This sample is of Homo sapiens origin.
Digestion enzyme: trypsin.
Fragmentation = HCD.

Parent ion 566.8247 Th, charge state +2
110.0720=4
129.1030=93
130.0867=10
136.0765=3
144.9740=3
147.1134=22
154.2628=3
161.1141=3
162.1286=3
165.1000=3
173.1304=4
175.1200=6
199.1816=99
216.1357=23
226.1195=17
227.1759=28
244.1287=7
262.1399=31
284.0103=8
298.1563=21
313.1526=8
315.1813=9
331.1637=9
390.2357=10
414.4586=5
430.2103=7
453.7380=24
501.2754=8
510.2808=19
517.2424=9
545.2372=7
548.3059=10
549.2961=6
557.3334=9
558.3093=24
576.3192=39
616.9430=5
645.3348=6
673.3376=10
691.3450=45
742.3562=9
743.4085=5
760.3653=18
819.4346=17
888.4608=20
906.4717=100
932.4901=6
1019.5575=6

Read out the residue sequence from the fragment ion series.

The precursor has m/z 566.8247 and charge 2+, which gives a neutral mass of 1131.635 Da.

y-ion series, C-terminus onward, starting at 19.018 (water plus a proton):
y1 147.1134: +128.0956 = K
y2 262.1399: +115.0265 = D
y3 390.2357: +128.0958 = K
y4 576.3192: +186.0835 = W
y5 691.3450: +115.0258 = D
y6 819.4346: +128.0896 = K
y7 906.4717: +87.0371 = S
y8 1019.5575: +113.0858 = L/I
MH+ - last y ion: 113.08 = L/I

b-ion series, N-terminus onward, starting at 1.007 (a proton):
b2 227.1759: +226.1686 = possibly L/I + L/I
b(n) 557.3334: +330.1575 = residues left unassigned
b(n) 743.4085: +186.0751 = W
(MH+ - H2O) less the final b ion: 371.22 = residues left unassigned

The peptide LLSKDWKDK is the match, with a theoretical mass of 1131.629 Da. Telling L from I takes more than these masses.

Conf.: 99%
Explained peaks: 129.1030 -> y1-H2O | 130.0867 -> y1-NH3 | 147.1134 -> y1 | 199.1816 -> a2 | 216.1357 -> internal SK | 227.1759 -> b2 | 244.1287 -> y2-H2O | 262.1399 -> y2 | 313.1526 -> internal SKD-H2O | 315.1813 -> internal WK | 331.1637 -> internal SKD | 390.2357 -> y3 | 430.2103 -> internal KDW | 453.7380 -> y7^2 | 501.2754 -> y8-H2O^2 | 510.2808 -> y8^2 | 517.2424 -> internal SKDW | 545.2372 -> internal DWKD | 557.3334 -> b5 | 558.3093 -> parent-NH3^2 | 576.3192 -> y4 | 673.3376 -> y5-H2O | 691.3450 -> y5 | 743.4085 -> b6 | 819.4346 -> y6 | 888.4608 -> y7-H2O | 906.4717 -> y7 | 1019.5575 -> y8